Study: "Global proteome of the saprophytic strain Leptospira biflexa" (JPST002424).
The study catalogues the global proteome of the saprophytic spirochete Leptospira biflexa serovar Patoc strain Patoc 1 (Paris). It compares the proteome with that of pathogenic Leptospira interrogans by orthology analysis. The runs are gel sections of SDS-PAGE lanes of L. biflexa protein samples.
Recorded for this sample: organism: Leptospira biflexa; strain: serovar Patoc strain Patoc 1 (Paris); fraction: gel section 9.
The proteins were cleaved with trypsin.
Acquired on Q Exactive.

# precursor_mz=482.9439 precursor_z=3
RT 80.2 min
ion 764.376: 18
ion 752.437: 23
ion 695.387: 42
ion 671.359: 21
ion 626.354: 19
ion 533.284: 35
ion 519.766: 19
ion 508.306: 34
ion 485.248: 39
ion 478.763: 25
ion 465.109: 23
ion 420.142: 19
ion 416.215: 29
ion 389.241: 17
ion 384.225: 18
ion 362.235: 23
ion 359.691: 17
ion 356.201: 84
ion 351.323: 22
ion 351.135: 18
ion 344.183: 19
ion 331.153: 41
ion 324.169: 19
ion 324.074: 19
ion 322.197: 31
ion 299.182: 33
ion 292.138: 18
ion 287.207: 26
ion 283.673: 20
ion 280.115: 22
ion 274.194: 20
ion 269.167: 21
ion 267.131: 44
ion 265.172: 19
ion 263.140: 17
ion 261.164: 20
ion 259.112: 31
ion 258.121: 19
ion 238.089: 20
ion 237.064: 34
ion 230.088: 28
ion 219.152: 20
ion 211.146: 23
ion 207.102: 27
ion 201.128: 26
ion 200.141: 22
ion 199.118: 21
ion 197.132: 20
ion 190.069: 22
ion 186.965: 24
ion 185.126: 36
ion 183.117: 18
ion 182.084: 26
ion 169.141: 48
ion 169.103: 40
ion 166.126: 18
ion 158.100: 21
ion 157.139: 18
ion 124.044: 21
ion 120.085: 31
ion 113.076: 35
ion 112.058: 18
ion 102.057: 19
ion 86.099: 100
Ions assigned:
- 261.16: y3 +GGK
- 695.39: y7
- 356.20: b3 +IQN
- 752.44: b7
- 86.10: immonium L/I
Interpretation: IQNLPSVSTFVGGK
Probability correct: 60%
Neutral mass: 1445.810 Da